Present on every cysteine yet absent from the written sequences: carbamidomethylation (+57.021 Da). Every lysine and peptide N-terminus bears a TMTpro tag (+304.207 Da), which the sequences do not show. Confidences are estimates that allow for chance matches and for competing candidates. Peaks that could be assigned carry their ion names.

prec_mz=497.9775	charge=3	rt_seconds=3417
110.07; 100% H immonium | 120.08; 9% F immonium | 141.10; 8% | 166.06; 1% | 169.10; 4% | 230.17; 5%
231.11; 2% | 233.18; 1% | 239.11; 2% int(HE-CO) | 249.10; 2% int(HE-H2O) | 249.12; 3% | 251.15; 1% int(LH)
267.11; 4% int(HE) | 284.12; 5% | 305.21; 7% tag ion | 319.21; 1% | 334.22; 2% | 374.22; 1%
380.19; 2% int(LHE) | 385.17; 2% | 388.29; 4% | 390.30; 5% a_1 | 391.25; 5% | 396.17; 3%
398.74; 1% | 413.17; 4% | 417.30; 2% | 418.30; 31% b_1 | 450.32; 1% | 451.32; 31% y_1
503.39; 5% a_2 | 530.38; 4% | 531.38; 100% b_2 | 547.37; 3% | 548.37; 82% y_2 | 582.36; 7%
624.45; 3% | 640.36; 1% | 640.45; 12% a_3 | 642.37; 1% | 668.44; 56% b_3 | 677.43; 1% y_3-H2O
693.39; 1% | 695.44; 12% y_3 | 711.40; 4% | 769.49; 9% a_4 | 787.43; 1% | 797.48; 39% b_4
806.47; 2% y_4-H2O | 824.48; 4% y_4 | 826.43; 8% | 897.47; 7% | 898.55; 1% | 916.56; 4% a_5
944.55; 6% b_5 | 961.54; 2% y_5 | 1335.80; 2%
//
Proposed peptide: LLHEFPK
Assignment confidence: 0.99
Runners-up: none
Mods: only the fixed ones
Calculated monoisotopic mass: 1490.9106 Da
Precursor mass error: +0.0 ppm
Species: Rattus norvegicus
Neutral mass: 1490.911 Da
Stretches of unproven order: none

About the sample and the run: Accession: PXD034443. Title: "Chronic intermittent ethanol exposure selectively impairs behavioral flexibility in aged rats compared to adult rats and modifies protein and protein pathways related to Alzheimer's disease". The sample was sourced from Rattus norvegicus. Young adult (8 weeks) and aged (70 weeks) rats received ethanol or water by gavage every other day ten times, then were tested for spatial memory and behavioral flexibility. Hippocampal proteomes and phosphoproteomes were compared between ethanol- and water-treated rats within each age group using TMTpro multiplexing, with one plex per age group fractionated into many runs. Experimental condition: material: hippocampus; time: young adult (8 weeks old at start); tmt mix: ethanol gavage and water gavage rats; fraction: 13. Protease: trypsin. Instrument | Q Exactive HF.